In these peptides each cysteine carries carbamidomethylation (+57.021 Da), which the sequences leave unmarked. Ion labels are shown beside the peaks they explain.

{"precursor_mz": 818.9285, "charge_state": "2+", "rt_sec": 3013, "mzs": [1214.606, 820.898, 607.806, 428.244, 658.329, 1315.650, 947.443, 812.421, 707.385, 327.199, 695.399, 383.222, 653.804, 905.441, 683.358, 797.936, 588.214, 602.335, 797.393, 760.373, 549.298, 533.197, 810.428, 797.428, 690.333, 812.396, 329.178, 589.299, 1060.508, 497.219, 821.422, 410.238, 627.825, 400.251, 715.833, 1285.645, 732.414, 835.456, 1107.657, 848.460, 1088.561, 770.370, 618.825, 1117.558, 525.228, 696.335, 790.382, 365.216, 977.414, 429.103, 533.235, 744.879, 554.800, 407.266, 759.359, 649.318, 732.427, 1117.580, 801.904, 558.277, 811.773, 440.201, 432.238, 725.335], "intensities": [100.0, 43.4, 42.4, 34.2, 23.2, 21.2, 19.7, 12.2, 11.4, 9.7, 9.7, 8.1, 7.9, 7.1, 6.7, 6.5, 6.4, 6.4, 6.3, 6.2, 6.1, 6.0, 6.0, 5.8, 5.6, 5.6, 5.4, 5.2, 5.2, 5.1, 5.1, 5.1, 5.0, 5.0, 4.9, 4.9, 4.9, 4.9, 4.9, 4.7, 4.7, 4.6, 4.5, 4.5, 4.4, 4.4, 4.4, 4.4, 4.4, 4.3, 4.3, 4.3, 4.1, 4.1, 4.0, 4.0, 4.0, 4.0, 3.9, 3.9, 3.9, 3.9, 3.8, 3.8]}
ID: unidentified
Observed mass: 1635.842 Da

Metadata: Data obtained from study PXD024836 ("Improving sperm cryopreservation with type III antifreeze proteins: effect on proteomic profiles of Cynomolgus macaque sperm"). Sample conditions: organism: Macaca fascicularis; material: sperm. Protease for the digest: trypsin. Acquisition instrument: timsTOF Pro.